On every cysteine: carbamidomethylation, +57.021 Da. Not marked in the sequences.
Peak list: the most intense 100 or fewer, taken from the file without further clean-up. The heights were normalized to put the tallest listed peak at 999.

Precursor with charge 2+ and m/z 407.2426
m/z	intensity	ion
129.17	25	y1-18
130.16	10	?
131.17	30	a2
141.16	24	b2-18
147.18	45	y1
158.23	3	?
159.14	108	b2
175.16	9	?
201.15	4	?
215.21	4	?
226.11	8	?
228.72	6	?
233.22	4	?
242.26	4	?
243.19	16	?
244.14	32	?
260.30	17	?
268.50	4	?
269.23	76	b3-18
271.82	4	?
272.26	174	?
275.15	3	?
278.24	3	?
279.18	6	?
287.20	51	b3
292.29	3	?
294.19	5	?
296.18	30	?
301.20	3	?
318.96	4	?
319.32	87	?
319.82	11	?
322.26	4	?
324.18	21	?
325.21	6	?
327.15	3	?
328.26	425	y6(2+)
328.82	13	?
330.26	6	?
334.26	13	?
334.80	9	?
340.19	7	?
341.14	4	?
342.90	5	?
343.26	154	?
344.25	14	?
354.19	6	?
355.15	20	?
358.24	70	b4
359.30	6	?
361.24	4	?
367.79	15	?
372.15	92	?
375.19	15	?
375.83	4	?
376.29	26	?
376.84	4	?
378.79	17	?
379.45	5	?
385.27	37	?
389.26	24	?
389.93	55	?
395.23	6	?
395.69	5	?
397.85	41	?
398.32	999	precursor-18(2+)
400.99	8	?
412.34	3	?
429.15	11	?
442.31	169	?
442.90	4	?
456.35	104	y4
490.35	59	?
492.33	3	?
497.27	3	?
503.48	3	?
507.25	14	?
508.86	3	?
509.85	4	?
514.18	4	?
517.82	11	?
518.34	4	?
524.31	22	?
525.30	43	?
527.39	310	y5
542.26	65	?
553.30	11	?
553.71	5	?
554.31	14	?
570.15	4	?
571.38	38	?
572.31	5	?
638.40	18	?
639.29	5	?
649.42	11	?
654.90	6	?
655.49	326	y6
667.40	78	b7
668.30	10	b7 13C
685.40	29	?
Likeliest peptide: GTQAPVIK
Est. probability: 99%
Chemical formula: C36H64N10O11
Explained intensity: 62%
Bond coverage: 4 of 7
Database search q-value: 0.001
Protein: Adenylate kinase active site lid domain-containing protein (AB1Y20_012175, A0AB34IQF8)
Location: 28-35
Organism: Prymnesium parvum

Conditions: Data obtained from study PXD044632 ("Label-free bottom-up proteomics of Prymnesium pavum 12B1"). The origin of the sample is Prymnesium parvum. Experimental condition: strain: 12B1; material: lyophilized cell pellet; extract: tryptic peptides (urea/SDS lysate). The digestion used trypsin. Instrument and fragmentation method: Orbitrap Fusion, CID. Low-resolution MS/MS; allow 0.5 m/z on fragment masses.